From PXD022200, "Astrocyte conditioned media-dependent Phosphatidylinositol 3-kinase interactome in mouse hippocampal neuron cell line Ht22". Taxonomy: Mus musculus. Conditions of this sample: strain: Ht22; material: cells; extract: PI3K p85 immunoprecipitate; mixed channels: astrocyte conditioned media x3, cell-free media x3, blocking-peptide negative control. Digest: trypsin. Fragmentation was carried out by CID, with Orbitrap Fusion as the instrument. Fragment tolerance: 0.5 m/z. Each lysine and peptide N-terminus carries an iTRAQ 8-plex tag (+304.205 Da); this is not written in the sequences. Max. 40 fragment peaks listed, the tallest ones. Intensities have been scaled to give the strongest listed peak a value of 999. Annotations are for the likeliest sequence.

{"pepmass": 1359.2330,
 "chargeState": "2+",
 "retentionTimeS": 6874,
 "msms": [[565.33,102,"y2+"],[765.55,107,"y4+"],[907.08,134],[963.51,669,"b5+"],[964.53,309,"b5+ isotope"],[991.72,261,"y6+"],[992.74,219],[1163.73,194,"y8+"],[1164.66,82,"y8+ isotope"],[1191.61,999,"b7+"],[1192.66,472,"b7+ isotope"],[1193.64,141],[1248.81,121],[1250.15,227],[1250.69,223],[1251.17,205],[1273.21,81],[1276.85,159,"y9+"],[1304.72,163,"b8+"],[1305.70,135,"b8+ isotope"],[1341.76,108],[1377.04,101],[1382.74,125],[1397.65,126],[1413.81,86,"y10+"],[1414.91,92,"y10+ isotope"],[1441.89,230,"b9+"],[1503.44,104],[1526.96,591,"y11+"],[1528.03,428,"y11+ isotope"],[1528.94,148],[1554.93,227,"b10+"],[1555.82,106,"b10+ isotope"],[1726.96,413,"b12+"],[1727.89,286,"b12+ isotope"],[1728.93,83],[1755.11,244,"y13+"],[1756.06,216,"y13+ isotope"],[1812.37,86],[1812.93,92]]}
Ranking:
1. EREEDIDLHLGDILTVNK	strong
Mods: only the fixed ones
Theoretical neutral mass: 2716.4857 Da
Bonds covered: 8 of 17
Taxon: Mus musculus
Stretches of unproven order: E1-D5, I6-D7, G11-D12, T15-V16, N17-K18